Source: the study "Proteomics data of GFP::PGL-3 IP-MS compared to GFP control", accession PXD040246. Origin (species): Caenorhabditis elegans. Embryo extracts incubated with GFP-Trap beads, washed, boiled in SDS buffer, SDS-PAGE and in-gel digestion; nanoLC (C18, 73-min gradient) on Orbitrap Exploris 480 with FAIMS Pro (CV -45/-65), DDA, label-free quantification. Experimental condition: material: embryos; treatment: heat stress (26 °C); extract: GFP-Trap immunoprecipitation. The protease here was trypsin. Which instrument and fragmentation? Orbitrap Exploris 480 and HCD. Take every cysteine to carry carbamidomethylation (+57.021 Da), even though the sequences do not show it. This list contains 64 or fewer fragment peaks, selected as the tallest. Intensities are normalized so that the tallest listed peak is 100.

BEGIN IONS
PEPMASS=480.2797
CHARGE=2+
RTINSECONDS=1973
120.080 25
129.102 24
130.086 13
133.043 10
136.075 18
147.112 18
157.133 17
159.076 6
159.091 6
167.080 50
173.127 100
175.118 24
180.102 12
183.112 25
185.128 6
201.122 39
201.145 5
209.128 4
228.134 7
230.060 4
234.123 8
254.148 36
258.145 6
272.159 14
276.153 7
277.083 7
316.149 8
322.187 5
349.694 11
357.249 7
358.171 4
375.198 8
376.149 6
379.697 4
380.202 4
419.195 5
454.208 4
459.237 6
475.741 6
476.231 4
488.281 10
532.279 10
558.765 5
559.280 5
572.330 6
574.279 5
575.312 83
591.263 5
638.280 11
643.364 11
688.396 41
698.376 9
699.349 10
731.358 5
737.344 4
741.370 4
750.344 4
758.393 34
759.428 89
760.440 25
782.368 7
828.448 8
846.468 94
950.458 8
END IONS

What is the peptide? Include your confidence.
ISAISLAER [0.99]

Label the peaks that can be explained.
y1 at 175.118 | y3 at 375.198 | y4 at 488.281 | y5 at 575.312 | y6 at 688.396 | y7 at 759.428 | y8 at 846.468 | b2 at 201.122 | b3 at 272.159 | y3-NH3 at 358.171 | y8-H2O at 828.448 | b2-H2O at 183.112 | b3-H2O at 254.148 | a2 at 173.127 | int. AI-CO at 157.133 | int. SA at 159.076 | int. AI at 185.128

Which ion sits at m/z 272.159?
m/z 272.159: b3, the first 3 residues (ISA), charge 1+.

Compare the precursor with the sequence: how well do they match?
The calculated value is m/z 480.2796, and the resulting error is +0.1 ppm.

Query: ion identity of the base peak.
For m/z 173.127, the assignment is a2: the first 2 residues (IS), charge 1+, minus CO.